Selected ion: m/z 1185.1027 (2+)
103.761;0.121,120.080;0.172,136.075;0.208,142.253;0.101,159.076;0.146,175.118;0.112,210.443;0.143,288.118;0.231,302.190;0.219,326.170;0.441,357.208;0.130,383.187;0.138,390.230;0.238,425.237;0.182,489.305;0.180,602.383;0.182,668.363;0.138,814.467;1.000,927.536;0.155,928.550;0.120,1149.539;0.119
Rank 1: TGELFGFQNYEGVIPDIVTAAK (90%)
Calculated monoisotopic mass: 2368.1951 Da | Precursor error: -1.8 ppm | Cleavages seen: 7 of 21 | Protein's organism: Phaeodactylum tricornutum
What each peak is:
imm(F)	120.080
imm(Y)	136.075
b2	159.076
b3	288.118
internal IPD	326.170
b4-H2O	383.187
y4	390.230
internal VIPD	425.237
y5	489.305
y6	602.383
y8	814.467
y9	927.536

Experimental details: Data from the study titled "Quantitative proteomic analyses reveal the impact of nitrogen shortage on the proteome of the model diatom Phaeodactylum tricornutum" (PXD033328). Sample from Phaeodactylum tricornutum. The sample: strain: Pt1 CCMP2561; material: cells; time: 7 days. Digestion: trypsin. Instrument: Q Exactive HF (fragmentation by HCD).